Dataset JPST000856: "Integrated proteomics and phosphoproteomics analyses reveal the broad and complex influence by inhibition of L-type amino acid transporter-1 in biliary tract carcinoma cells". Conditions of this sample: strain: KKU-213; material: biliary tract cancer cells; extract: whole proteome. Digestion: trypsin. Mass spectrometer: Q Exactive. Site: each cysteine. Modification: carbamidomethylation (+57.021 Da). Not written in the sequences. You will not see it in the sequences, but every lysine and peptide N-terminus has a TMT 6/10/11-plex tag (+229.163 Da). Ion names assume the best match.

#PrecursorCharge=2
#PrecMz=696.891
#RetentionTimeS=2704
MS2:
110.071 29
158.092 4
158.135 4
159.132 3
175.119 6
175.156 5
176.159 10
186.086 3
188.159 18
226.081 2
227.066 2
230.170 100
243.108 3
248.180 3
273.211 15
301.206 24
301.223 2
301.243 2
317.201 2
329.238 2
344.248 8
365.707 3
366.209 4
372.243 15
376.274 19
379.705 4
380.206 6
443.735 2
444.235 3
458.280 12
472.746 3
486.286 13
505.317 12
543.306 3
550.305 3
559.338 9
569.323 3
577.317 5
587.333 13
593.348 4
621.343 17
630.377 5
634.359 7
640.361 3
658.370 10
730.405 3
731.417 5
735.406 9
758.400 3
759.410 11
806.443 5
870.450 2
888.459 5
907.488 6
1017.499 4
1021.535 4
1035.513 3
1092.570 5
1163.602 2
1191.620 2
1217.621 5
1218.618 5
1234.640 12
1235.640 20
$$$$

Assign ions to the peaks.
230.170 = tag ion, 273.211 = a1, 301.206 = b1, 344.248 = a2, 372.243 = b2, 376.274 = y1, 486.286 = b3, 505.317 = y2, 559.338 = a4, 569.323 = b4-H2O, 587.333 = b4, 630.377 = a5, 634.359 = y3, 640.361 = b5-H2O, 658.370 = b5, 735.406 = y4, 759.410 = b6, 806.443 = y5, 870.450 = b7-H2O, 888.459 = b7, 907.488 = y6, 1017.499 = b8, 1021.535 = y7, 1092.570 = y8

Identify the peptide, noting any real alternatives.
1. AANTATEEK [almost certain, 99%]

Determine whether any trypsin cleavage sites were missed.
No.

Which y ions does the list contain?
y1, y2, y3, y4, y5, y6, y7 and y8.

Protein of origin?
Protein ELYS (AHCTF1, Q8WYP5), residues 1617 to 1625.